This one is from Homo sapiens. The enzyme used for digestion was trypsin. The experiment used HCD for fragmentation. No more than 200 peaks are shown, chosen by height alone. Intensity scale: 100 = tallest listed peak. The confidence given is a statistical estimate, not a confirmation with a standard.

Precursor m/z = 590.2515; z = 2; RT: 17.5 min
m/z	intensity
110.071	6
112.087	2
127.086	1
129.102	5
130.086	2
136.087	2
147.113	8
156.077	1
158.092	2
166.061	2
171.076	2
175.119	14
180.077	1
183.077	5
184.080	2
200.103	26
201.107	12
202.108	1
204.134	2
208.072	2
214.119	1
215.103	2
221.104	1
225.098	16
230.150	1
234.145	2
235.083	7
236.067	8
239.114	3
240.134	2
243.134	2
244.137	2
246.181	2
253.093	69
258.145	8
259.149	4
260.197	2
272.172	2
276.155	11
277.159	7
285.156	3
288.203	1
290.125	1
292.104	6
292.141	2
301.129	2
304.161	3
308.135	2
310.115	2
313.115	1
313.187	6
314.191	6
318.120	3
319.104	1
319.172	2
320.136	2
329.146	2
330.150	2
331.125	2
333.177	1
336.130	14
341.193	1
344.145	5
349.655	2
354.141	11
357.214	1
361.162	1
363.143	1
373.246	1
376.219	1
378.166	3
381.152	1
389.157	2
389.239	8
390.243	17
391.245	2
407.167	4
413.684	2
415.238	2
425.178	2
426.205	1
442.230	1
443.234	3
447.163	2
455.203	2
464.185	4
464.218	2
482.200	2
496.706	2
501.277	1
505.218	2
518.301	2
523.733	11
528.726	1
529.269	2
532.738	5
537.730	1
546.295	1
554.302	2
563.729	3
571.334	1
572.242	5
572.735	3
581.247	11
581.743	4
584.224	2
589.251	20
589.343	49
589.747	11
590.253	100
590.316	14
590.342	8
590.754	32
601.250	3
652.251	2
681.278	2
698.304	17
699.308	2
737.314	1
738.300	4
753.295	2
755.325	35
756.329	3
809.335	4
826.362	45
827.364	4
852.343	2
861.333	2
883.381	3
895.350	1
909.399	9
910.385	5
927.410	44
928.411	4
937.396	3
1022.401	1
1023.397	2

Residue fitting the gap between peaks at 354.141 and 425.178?
The distance between the peaks is 71.037, which fits the residue mass of alanine (A), 71.037.

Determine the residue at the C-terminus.
Arginine, written R.

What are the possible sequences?
1. DHTAGPHC[Carbamidomethyl]ER (99%)

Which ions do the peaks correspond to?
590.253: parent++ | 253.093: b2 | 826.362: y7 | 927.410: y8 | 755.325: y6 | 590.754: parent++ isotope | 698.304: y5 | 225.098: a2 | 175.119: y1 | 336.130: b3-H2O | 354.141: b3 | 581.247: parent-H2O++ | 523.733: y9-H2O++ | 909.399: y8-H2O | 235.083: b2-H2O | 110.071: Imm-H | 910.385: y8-NH3 | 532.738: y9++ | 407.167: b4-H2O | 809.335: y7-NH3 | 928.411: y8 isotope | 827.364: y7 isotope | 738.300: y6-NH3 | 378.166: y6++ | 239.114: HT internal | 756.329: y6 isotope | 304.161: y2 | 601.250: y4 | 292.141: GPH internal | 584.224: y4-NH3 | 681.278: y5-NH3 | 482.200: b5 | 455.203: y8-H2O++ | 413.684: y7++ | 447.163: y3-NH3 | 349.655: y5++ | 425.178: b4 | 112.087: Imm-R-NH3 | 158.092: y1-NH3 | 699.308: y5 isotope | 737.314: y6-H2O | 221.104: HT-H2O internal

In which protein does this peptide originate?
Laminin subunit gamma-3 (LAMC3, Q9Y6N6), residues 357 to 366.

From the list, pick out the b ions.
b2, b3, b4 and b5.

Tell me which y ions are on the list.
y1, y2, y4, y5, y6, y7, y8 and y9.